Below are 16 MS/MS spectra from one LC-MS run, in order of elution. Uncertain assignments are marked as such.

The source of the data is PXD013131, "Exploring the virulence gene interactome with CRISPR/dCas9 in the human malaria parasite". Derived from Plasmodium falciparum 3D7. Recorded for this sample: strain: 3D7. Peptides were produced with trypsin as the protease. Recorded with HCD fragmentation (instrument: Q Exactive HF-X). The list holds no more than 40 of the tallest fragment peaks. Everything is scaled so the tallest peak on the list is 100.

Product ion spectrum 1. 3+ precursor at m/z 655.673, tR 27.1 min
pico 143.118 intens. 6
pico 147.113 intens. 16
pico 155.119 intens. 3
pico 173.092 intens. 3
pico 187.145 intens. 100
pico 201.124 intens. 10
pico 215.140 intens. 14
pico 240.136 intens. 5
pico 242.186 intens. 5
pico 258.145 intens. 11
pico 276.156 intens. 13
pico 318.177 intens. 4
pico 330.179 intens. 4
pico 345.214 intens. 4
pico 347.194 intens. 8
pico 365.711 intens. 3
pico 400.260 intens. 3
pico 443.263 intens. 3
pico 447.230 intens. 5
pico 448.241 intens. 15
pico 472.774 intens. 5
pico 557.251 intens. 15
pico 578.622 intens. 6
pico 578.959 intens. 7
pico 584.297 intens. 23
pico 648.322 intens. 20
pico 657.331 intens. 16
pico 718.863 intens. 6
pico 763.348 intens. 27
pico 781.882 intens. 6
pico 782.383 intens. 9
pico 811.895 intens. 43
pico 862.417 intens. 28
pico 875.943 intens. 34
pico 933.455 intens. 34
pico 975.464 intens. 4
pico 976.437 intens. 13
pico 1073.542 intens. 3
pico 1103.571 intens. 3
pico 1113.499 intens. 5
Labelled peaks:
m/z 147.113: y1
m/z 173.092: int(TA)
m/z 187.145: a2
m/z 215.140: b2
m/z 242.186: int(LK)
m/z 258.145: y2-18
m/z 276.156: y2
m/z 347.194: y3
m/z 400.260: b4
m/z 448.241: y4
m/z 584.297: y16(3+)
m/z 648.322: y6
m/z 718.863: y13(2+)
m/z 763.348: y7
m/z 811.895: y15(2+)
m/z 862.417: y8
m/z 875.943: y16(2+)
m/z 933.455: y9
Likeliest peptide: TLKGETTTK[Lactyl]AVDAETAEK
Estimated probability: 35%
Also possible: TLK[Lactyl]GETTTKAVDAETAEK - 5%

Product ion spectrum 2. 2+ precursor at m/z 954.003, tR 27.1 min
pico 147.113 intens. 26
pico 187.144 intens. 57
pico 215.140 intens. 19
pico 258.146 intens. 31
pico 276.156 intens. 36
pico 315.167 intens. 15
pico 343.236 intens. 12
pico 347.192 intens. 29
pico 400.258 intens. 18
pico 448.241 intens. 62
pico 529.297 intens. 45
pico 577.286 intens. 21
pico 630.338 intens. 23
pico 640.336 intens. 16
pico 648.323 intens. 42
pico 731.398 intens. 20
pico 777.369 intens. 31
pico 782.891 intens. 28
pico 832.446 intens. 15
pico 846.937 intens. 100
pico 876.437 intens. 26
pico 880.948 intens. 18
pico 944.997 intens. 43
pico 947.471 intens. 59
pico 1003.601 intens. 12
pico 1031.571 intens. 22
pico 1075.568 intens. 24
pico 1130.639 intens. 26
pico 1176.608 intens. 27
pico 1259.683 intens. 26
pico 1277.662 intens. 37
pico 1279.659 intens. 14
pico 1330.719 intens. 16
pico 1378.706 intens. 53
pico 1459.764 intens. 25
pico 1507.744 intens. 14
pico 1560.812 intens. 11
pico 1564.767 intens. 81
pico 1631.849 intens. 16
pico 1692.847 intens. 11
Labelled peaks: none made
Likeliest peptide: unidentified

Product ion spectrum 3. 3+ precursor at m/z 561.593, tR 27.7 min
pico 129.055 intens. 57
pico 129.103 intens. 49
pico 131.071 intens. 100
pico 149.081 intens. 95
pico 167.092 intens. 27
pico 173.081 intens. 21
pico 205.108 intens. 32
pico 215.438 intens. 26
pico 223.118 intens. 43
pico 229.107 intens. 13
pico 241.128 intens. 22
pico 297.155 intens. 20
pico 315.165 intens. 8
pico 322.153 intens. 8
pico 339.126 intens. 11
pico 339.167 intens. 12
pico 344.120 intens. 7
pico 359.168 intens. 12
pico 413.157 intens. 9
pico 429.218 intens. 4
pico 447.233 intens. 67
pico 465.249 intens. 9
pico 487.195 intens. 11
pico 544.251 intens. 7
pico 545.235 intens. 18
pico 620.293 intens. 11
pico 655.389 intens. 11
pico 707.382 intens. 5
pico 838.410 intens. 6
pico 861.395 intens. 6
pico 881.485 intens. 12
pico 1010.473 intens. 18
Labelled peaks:
m/z 129.103: y1-18
m/z 344.120: b3
m/z 447.233: y4-18
m/z 465.249: y4
m/z 620.293: y11(2+)
m/z 707.382: y6
m/z 1010.473: y9
Likeliest peptide: NNDVTQGDMNKGFNK selected as M+1
Estimated probability: 90%
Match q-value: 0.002

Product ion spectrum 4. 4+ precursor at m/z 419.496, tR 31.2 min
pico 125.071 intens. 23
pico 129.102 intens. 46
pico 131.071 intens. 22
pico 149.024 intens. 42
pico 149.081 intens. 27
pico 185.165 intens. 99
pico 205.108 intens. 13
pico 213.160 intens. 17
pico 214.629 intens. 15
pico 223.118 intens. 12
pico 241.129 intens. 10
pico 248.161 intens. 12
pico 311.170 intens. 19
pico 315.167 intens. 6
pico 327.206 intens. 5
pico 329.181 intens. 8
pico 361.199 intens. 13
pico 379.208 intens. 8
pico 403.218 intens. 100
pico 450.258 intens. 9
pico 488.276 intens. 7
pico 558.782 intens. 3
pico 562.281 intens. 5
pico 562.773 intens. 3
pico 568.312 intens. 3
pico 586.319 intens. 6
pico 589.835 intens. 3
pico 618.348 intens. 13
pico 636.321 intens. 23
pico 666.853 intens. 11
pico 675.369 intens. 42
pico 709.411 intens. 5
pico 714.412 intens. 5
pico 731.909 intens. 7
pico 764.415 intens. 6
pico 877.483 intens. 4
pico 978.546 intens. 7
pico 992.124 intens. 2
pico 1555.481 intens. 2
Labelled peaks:
m/z 129.102: y1-18
m/z 185.165: a2
m/z 213.160: b2
m/z 248.161: y2
m/z 315.167: int(KGE)
m/z 327.206: int(VIN)
m/z 450.258: y4
m/z 488.276: y13(3+)
m/z 589.835: y10(2+)
m/z 618.348: y11(2+)
m/z 636.321: y6
m/z 666.853: y12-17(2+)
m/z 675.369: y12(2+)
m/z 714.412: b13(2+)
m/z 731.909: y13(2+)
m/z 764.415: y7
m/z 978.546: y9
Likeliest peptide: LVINGK[Lactyl]TLKGETTTK
Estimated probability: 75%

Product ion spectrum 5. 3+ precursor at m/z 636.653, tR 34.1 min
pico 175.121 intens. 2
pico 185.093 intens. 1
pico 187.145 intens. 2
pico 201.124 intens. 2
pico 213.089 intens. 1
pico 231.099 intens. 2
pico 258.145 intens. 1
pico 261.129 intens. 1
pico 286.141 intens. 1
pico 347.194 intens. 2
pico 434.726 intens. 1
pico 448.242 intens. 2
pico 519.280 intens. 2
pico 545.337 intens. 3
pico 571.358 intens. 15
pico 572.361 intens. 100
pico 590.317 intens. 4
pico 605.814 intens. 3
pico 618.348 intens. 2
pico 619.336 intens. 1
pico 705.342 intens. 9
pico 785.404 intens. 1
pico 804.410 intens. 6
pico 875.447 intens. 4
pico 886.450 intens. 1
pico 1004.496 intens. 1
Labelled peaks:
m/z 187.145: a2
m/z 258.145: y2-18
m/z 347.194: y3
m/z 448.242: y4
m/z 519.280: y5
m/z 590.317: y6
m/z 705.342: y7
m/z 785.404: b7-18
m/z 804.410: y8
m/z 875.447: y9
m/z 886.450: b8-18
m/z 1004.496: y10
Likeliest peptide: TLK[Lactyl]GETTTEAVDAATAEK
Estimated probability: 35%

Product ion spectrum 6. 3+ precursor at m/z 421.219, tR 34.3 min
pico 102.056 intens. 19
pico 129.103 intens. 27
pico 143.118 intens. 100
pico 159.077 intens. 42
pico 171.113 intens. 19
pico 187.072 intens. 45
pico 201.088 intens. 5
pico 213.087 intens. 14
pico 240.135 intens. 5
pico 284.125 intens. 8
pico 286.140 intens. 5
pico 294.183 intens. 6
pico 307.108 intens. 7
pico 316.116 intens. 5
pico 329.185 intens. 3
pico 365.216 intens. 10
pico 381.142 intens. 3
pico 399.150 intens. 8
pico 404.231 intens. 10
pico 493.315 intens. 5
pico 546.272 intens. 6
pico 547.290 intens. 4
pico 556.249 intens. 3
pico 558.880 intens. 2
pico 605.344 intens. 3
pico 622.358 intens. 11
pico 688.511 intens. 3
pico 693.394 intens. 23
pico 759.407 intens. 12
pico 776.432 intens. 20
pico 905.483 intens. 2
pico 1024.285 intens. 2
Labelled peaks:
m/z 102.056: imm(E)
m/z 129.103: y1-18
m/z 143.118: a2
m/z 159.077: int(DA-28)
m/z 171.113: b2
m/z 187.072: int(DA)
m/z 201.088: int(AE)
m/z 213.087: int(ET[Dehydrated])
m/z 284.125: int(AET[Dehydrated])
m/z 286.140: b3
m/z 294.183: y2
m/z 316.116: int(DAE)
m/z 329.185: int(AEK)
m/z 365.216: y3
m/z 399.150: int(DAET[Dehydrated])
m/z 493.315: y4
m/z 546.272: y10(2+)
m/z 622.358: y5
m/z 693.394: y6
m/z 759.407: y7-17
m/z 776.432: y7
m/z 905.483: y8
Likeliest peptide: AVDAET[Dehydrated]AEKAFK
Estimated probability: 85%
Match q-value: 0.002

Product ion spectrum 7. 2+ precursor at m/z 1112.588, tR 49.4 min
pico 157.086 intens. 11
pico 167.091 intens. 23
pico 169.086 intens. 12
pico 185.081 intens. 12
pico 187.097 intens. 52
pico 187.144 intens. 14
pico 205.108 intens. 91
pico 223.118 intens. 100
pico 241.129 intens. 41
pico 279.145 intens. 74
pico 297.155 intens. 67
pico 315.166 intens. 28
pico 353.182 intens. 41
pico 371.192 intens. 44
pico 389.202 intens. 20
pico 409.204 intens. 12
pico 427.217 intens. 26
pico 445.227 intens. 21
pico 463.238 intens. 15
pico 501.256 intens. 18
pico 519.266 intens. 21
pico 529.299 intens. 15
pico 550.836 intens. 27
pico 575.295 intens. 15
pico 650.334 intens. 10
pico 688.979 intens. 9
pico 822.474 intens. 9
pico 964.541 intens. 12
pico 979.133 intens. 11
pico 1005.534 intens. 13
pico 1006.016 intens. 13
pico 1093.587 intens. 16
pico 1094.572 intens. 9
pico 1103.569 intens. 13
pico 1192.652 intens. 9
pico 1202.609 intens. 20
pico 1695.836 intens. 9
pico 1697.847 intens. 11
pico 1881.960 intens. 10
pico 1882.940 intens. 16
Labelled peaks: none made
Likeliest peptide: not identified

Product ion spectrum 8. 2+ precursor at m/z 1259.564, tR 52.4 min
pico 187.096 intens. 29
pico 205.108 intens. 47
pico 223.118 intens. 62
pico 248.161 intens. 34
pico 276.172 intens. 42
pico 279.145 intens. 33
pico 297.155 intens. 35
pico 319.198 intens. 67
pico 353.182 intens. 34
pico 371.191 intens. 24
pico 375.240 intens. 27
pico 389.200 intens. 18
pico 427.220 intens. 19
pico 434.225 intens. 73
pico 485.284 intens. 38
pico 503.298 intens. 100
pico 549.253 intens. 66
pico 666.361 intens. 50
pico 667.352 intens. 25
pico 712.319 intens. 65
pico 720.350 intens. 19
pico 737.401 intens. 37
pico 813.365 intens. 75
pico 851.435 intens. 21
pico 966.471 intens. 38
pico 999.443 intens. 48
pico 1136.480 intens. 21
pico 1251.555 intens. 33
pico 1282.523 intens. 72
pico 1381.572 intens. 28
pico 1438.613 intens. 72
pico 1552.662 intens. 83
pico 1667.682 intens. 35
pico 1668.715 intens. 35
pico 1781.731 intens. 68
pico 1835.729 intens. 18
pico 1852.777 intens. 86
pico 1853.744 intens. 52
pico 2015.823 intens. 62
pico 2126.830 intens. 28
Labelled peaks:
m/z 248.161: y2
m/z 276.172: int(FK)
m/z 319.198: y3
m/z 375.240: b3
m/z 434.225: y4
m/z 485.284: b4-18
m/z 503.298: b4
m/z 549.253: y5
m/z 666.361: b5
m/z 712.319: y6
m/z 737.401: b6
m/z 813.365: y7
m/z 851.435: b7
m/z 966.471: b8
m/z 999.443: y8
m/z 1282.523: y11
m/z 1438.613: y13
m/z 1552.662: y14
m/z 1667.682: y15
m/z 1781.731: y16
m/z 1835.729: y17-17
m/z 1852.777: y17
m/z 2015.823: y18
Likeliest peptide: VFKQYANDNGVD[Dehydrated]GEWTYDDATK
Estimated probability: 55%
Also possible: VFKQYANDNGVDGE[Dehydrated]WTYDDATK - 35%

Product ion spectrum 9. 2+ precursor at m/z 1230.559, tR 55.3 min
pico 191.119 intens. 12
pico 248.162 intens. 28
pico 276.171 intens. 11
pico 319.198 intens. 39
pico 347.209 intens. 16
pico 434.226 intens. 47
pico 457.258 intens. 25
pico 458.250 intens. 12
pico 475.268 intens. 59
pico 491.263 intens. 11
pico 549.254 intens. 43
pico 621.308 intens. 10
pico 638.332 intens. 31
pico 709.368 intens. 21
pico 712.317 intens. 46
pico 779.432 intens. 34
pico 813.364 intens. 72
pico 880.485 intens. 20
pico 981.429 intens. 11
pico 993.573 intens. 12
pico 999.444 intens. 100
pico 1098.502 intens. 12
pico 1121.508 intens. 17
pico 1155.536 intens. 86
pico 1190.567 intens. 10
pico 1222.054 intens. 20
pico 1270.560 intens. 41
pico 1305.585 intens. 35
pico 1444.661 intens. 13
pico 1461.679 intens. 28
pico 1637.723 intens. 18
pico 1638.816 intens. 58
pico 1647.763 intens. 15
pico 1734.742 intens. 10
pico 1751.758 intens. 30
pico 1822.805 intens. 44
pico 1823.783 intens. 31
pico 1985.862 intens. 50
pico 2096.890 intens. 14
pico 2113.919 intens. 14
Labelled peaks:
m/z 191.119: a2
m/z 248.162: y2
m/z 276.171: int(FK)
m/z 319.198: y3
m/z 347.209: b3
m/z 434.226: y4
m/z 457.258: b4-18
m/z 475.268: b4
m/z 491.263: int(KQYA)
m/z 549.254: y5
m/z 621.308: b5-17
m/z 638.332: b5
m/z 709.368: b6
m/z 712.317: y6
m/z 813.364: y7
m/z 981.429: y8-18
m/z 999.444: y8
m/z 1121.508: y20(2+)
m/z 1155.536: y10
m/z 1190.567: b11
m/z 1222.054: precursor-17(2+)
m/z 1270.560: y11
m/z 1305.585: b12
m/z 1444.661: b14-17
m/z 1461.679: b14
m/z 1637.723: y15
m/z 1647.763: b15
m/z 1734.742: y16-17
m/z 1751.758: y16
m/z 1822.805: y17
m/z 1985.862: y18
m/z 2096.890: y19-17
m/z 2113.919: y19
Likeliest peptide: AFKQYAND[Dehydrated]NGVDGVWTYDDATK
Estimated probability: 85%
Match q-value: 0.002

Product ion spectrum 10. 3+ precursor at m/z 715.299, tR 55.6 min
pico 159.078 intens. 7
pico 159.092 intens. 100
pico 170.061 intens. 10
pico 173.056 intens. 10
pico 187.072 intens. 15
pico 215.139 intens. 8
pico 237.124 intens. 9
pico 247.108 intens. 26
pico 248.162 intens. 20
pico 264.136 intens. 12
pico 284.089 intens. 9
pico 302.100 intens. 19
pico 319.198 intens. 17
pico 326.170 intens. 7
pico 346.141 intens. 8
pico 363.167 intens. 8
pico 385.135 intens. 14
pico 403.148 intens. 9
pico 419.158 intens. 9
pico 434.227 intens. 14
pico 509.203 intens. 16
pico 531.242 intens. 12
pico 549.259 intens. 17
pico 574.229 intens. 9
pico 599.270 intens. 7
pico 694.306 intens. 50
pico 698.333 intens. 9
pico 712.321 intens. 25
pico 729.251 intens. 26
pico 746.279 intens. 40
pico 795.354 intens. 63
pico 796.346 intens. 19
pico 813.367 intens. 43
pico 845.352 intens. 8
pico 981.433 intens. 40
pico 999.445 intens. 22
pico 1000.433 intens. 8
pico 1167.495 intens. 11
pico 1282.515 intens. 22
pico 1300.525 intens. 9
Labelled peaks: none made
Likeliest peptide: no reliable match

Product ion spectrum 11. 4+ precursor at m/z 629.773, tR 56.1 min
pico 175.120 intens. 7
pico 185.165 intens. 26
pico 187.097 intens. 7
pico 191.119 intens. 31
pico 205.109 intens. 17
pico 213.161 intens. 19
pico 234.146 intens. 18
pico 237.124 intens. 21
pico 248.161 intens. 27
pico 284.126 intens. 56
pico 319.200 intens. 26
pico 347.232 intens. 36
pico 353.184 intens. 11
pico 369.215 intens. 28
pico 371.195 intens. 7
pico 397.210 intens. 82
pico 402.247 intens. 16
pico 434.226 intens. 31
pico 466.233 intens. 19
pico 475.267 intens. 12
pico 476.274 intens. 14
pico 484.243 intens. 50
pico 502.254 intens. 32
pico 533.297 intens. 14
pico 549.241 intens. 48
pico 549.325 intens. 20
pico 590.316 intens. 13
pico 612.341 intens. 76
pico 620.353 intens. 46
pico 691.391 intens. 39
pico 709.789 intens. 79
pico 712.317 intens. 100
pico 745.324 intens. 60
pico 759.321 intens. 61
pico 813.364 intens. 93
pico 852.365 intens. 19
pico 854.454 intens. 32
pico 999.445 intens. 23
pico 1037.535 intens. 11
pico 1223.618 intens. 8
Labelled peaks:
m/z 191.119: a2
m/z 248.161: y2
m/z 319.200: y3
m/z 371.195: int(VDGV)
m/z 434.226: y4
m/z 475.267: b4
m/z 709.789: b13(2+)
m/z 712.317: y6
m/z 759.321: b14(2+)
m/z 813.364: y7
m/z 852.365: b15(2+)
m/z 999.445: y8
Likeliest peptide: AFKQYANDNGVDGVWTYDDATK plus a calcium ion in place of two protons (+37.947 Da), site not determined
Estimated probability: 40%

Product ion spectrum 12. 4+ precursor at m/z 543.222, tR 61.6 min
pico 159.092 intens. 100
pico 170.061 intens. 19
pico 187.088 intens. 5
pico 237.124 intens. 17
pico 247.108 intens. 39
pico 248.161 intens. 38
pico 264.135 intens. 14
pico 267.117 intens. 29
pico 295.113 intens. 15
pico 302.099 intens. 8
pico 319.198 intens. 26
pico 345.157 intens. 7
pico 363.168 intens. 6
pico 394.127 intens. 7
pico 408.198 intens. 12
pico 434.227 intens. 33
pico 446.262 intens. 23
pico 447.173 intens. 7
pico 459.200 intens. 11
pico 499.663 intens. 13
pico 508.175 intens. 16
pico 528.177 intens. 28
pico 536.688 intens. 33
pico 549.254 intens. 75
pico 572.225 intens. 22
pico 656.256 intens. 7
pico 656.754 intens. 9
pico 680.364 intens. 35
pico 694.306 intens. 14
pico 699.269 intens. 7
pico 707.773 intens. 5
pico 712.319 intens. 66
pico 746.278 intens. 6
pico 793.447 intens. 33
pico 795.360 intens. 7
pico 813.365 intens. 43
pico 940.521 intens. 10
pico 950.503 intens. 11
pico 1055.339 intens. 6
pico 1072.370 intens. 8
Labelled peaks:
m/z 159.092: imm(W)
m/z 248.161: y2
m/z 264.135: a2
m/z 302.099: int(DDA)
m/z 319.198: y3
m/z 345.157: b3-18
m/z 363.168: b3
m/z 394.127: int(YDD)
m/z 434.227: y4
m/z 459.200: b4-18
m/z 549.254: y5
m/z 694.306: y6-18
m/z 712.319: y6
m/z 795.360: y7-18
m/z 813.365: y7
m/z 1055.339: b10-17
m/z 1072.370: b10
Likeliest peptide: QYANDNGVDGVWTYDDATK + a calcium ion in place of two protons (+37.947 Da) (site open)
Estimated probability: 40%

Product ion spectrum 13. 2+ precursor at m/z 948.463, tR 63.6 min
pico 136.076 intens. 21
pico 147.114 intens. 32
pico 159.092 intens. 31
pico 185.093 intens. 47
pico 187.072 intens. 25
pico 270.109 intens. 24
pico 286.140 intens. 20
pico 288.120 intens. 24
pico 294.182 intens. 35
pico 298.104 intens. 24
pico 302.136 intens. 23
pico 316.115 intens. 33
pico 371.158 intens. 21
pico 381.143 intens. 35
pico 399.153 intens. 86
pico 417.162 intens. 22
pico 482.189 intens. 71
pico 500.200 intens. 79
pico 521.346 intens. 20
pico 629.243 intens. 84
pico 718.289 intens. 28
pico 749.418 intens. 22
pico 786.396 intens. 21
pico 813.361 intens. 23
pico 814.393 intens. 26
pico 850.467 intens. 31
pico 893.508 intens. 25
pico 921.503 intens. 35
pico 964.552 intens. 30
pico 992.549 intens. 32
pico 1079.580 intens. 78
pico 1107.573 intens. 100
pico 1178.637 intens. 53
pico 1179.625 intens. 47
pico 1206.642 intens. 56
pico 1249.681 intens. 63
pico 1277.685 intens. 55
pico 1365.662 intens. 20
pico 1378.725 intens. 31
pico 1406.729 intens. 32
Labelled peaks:
m/z 147.114: y1
m/z 187.072: a2
m/z 286.140: int(AVD)
m/z 288.120: a3
m/z 294.182: y2
m/z 298.104: b3-18
m/z 302.136: int(TEA)
m/z 316.115: b3
m/z 399.153: b4-18
m/z 417.162: b4
m/z 500.200: b5-18
m/z 521.346: y4
m/z 629.243: b6-18
m/z 718.289: b7
m/z 893.508: y8
m/z 964.552: y9
m/z 1079.580: y10
m/z 1178.637: y11
m/z 1249.681: y12
m/z 1378.725: y13
Likeliest peptide: [Formyl]-GETTTEAVDAATAEKVFK
Estimated probability: 35%
Also possible: GET[Formyl]TTEAVDAATAEKVFK - 30%; GETT[Formyl]TEAVDAATAEKVFK - 20%

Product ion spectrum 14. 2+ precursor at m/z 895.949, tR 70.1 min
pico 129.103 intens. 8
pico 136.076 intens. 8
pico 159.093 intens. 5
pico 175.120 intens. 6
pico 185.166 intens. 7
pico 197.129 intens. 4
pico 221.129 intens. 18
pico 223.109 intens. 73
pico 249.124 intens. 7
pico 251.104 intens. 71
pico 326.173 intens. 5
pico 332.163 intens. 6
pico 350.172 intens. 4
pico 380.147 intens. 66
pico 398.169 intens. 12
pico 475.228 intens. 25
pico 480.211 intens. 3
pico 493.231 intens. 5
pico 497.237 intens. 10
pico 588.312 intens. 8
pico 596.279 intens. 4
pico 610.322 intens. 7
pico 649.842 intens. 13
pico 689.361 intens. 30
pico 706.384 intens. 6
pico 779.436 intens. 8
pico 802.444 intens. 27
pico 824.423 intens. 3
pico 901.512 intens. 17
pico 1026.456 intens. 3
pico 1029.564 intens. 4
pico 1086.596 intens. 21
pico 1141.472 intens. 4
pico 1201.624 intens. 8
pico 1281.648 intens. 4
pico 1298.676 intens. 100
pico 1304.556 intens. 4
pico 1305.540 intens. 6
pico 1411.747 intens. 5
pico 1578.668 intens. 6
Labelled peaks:
m/z 136.076: imm(Y)
m/z 175.120: y1
m/z 223.109: a2
m/z 251.104: b2
m/z 326.173: int(LPD)
m/z 380.147: b3
m/z 493.231: b4
m/z 497.237: int(PDGNI)
m/z 588.312: y5
m/z 610.322: int(PDGNII)
m/z 649.842: y12(2+)
m/z 689.361: y6
m/z 706.384: y13(2+)
m/z 802.444: y7
m/z 1029.564: y9
m/z 1086.596: y10
m/z 1201.624: y11
m/z 1281.648: y12-17
m/z 1298.676: y12
m/z 1411.747: y13
Likeliest peptide: SYELPDGNIITVGNE[Methyl]R
Estimated probability: 40%

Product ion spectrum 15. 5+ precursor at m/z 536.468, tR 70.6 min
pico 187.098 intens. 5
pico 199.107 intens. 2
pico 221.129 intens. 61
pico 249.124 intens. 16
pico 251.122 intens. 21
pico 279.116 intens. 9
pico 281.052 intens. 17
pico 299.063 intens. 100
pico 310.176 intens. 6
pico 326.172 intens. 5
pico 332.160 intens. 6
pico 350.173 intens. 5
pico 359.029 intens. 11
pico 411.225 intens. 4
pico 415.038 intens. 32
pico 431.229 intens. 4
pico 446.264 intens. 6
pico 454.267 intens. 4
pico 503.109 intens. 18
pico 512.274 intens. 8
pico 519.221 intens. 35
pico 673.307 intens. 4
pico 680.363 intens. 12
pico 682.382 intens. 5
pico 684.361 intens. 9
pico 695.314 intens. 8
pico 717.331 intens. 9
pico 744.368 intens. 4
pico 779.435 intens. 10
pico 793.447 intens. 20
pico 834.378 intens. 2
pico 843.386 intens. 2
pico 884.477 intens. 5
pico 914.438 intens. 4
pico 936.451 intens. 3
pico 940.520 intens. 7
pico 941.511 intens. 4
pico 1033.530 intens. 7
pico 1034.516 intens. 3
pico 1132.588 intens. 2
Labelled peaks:
m/z 221.129: a2
m/z 249.124: b2
m/z 310.176: y2
m/z 326.172: int(PEV)
m/z 332.160: b3-18
m/z 350.173: b3
m/z 411.225: y3
m/z 431.229: b4-18
m/z 454.267: int(KPEV)
m/z 512.274: y4
m/z 682.382: y6
m/z 717.331: y13(2+)
m/z 779.435: y7
m/z 834.378: b15-18(2+)
m/z 843.386: b15(2+)
m/z 936.451: y17(2+)
m/z 1033.530: b9
m/z 1132.588: b10
Likeliest peptide: TFTVTEKPEVIDASELTPAVTTYK with a calcium ion in place of two protons (+37.947 Da) (unlocalised)
Estimated probability: 90%

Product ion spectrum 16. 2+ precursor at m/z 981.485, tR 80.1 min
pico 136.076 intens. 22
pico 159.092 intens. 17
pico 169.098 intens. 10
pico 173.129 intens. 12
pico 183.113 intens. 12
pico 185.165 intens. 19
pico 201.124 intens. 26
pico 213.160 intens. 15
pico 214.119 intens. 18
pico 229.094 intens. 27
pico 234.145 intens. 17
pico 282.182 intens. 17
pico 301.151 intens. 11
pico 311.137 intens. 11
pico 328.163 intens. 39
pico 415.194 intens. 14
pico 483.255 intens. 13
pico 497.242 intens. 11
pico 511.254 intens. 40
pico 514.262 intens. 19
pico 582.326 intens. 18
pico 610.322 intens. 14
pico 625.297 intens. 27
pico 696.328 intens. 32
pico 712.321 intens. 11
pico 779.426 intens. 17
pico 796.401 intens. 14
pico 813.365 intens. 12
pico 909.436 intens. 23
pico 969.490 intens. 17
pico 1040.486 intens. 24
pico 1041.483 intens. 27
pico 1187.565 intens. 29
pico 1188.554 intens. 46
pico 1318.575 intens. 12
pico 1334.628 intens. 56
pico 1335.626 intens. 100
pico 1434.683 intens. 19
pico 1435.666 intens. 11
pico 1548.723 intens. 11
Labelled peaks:
m/z 136.076: imm(Y)
m/z 173.129: a2
m/z 183.113: b2-18
m/z 201.124: b2
m/z 234.145: y2
m/z 282.182: b3-18
m/z 301.151: int(SVN)
m/z 328.163: int(VNN)
m/z 415.194: int(SVNN)
m/z 511.254: y4
m/z 610.322: b6-17
m/z 625.297: y5
m/z 696.328: y6
m/z 909.436: y8
m/z 1040.486: y9
m/z 1041.483: y9 iso1
m/z 1187.565: y10
m/z 1334.628: y11
m/z 1335.626: y11 iso1
Likeliest peptide: ISVNNVFFMNVANNYSK selected as M+1
Estimated probability: 98%
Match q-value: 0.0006